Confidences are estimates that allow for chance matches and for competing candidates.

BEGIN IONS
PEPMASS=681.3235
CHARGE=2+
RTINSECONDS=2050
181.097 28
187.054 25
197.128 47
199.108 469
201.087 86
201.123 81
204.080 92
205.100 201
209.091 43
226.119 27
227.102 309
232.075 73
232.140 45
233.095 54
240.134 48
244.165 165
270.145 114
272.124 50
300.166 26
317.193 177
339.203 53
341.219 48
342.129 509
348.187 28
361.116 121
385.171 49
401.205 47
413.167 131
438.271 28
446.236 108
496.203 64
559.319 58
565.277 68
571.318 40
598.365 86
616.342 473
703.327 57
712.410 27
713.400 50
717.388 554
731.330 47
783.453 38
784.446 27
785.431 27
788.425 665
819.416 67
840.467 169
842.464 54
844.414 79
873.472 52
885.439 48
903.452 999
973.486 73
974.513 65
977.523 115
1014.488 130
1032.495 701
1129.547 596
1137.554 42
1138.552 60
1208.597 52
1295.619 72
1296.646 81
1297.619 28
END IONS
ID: MTPEDATGLEAAR (99%)
Modified residues: none; Backbone bonds with an ion: 9 of 12; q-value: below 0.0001; Measured neutral mass: 1360.632 Da; Order taken from the database: M1-T2, A11-R13
Explained peaks:
m/z 903.452: y9
m/z 1032.495: y10
m/z 788.425: y8
m/z 1129.547: y11
m/z 717.388: y7
m/z 342.129: internal PED
m/z 616.342: y6
m/z 199.108: internal TP
m/z 227.102: internal PE
m/z 205.100: a2
m/z 317.193: y3
m/z 413.167: internal PEDA
m/z 1014.488: y10-H2O
m/z 446.236: y4
m/z 201.087: internal EA
m/z 565.277: y11^2+
m/z 559.319: y5
m/z 233.095: b2
m/z 272.124: internal EAA
m/z 885.439: y9-H2O
m/z 401.205: internal TGLE
m/z 209.091: internal PE-H2O
m/z 181.097: internal TP-H2O
m/z 300.166: y3-NH3

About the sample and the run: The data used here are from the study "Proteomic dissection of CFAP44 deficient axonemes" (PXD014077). The sample originates from Leishmania mexicana MHOM/GT/2001/U1103. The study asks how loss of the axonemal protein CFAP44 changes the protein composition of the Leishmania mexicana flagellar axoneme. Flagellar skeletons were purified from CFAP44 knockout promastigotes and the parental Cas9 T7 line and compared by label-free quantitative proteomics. Sample conditions: strain: MHOM/GT/2001/U1103 Cas9 T7; material: flagellar skeletons (axonemes) of promastigotes; genotype: parental (Cas9 T7); extract: detergent- and salt-insoluble flagellar skeleton fraction. Proteolysis was carried out with trypsin. Instrument and fragmentation method: Q Exactive, HCD.